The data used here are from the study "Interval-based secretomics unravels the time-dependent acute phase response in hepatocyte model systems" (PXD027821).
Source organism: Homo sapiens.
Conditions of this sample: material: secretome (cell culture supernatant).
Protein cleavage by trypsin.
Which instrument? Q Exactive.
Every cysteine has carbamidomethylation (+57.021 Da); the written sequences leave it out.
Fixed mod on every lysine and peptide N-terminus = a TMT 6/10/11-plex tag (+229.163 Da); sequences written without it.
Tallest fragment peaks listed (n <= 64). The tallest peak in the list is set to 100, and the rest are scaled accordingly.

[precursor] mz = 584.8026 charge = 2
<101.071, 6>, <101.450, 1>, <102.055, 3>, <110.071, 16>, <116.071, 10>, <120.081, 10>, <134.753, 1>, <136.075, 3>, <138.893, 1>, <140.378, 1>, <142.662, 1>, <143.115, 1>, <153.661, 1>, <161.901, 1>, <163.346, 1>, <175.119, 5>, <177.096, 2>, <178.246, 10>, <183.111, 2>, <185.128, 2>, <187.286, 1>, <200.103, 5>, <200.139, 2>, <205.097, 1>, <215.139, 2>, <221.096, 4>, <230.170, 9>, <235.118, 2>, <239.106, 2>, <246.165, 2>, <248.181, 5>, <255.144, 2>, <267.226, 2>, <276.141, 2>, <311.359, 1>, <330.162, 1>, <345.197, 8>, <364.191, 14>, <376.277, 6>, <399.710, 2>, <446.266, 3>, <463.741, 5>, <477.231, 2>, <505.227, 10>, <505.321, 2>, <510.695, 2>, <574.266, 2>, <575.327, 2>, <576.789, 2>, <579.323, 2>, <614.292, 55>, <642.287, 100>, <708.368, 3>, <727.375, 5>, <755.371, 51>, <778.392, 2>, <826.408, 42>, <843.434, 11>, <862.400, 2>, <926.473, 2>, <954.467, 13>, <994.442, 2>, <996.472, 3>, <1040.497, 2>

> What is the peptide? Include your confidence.
DCHLAQVP - secure

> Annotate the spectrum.
116.071 is y1 | 215.139 is y2 | 345.197 is b1 | 505.227 is b2 | 642.287 is b3 | 755.371 is b4 | 826.408 is b5 | 954.467 is b6 | 477.231 is a2 | 614.292 is a3 | 727.375 is a4 | 926.473 is a6 | 185.128 is int LA | 200.103 is int AQ | 101.071 is Q immonium | 110.071 is H immonium | 230.170 is intact tag